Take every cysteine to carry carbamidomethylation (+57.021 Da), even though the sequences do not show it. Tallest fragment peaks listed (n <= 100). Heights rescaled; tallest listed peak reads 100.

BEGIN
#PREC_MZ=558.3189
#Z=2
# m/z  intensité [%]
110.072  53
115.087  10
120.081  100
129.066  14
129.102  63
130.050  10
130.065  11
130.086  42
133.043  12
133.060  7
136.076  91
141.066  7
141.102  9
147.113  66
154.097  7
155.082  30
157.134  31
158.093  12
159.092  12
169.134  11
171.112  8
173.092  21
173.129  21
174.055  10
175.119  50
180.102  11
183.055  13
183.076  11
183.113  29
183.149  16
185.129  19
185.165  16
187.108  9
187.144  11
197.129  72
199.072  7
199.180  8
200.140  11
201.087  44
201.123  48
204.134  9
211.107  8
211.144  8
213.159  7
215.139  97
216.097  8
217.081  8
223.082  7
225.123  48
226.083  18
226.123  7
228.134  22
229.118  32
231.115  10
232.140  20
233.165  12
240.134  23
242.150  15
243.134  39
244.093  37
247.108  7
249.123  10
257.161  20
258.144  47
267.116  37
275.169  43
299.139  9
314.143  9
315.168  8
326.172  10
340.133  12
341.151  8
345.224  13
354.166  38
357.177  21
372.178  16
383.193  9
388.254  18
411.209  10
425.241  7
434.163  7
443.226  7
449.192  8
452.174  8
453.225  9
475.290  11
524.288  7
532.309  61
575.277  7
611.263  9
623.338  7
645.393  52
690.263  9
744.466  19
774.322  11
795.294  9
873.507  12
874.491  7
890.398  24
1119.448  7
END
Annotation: 147.113: y1 +K, 275.169: y2 +Q, 388.254: y3 +I, 475.290: y4 +S, 532.309: y5 +G, 645.393: y6 +L, 744.466: y7 +V, 873.507: y8 +E, 243.134: b2 +EL, 372.178: b3 +E, 129.102: y1-H2O, 130.086: y1-NH3, 257.161: y2-H2O, 258.144: y2-NH3, 225.123: b2-H2O, 354.166: b3-H2O, 623.338: b6-H2O, 215.139: a2
Suggested sequence: ELEVLGSIQK
Estimated confidence: 99%
PTMs: none; Mass error: -0.1 ppm; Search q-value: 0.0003; Source protein: Probable prefoldin subunit 6 (LOC118269673, A0A2H1VTU6); Residues: 12-21; Taxon: Spodoptera frugiperda

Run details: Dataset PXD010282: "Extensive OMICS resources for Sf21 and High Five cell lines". The study covers Spodoptera frugiperda and Trichoplusia ni. Proteolysis: trypsin. Multiply charged fragments may be listed at their singly charged m/z, since the data were charge-deconvoluted.